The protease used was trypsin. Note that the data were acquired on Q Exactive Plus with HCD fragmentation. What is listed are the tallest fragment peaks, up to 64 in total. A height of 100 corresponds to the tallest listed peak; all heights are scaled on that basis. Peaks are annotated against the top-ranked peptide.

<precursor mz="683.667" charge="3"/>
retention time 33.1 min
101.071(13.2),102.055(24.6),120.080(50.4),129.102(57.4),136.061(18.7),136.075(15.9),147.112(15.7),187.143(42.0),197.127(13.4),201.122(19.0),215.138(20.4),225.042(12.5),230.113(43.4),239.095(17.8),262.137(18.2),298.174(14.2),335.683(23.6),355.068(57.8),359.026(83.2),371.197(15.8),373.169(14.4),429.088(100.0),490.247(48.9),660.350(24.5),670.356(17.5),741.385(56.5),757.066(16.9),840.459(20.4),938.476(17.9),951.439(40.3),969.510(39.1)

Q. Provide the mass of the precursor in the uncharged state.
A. A neutral mass of 2047.979 Da follows from (m/z − 1.00728) × 3.

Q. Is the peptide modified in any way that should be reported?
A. Yes. On the peptide: oxidation on M6 and oxidation on M13.

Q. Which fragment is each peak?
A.
Q immonium	101.07
E immonium	102.06
y1-H2O	129.10
y1	147.11
y2	262.14
y3-H2O	373.17
y4	490.25
y6	660.35
b6	670.36
b7	741.39
b8	840.46
y9	951.44
b9	969.51

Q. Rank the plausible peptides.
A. IPLAQM[Oxidation]AVEESGM[Oxidation]GIVEDK (firm)

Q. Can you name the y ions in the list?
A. y1, y2, y4, y6 and y9.

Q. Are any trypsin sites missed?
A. It has none.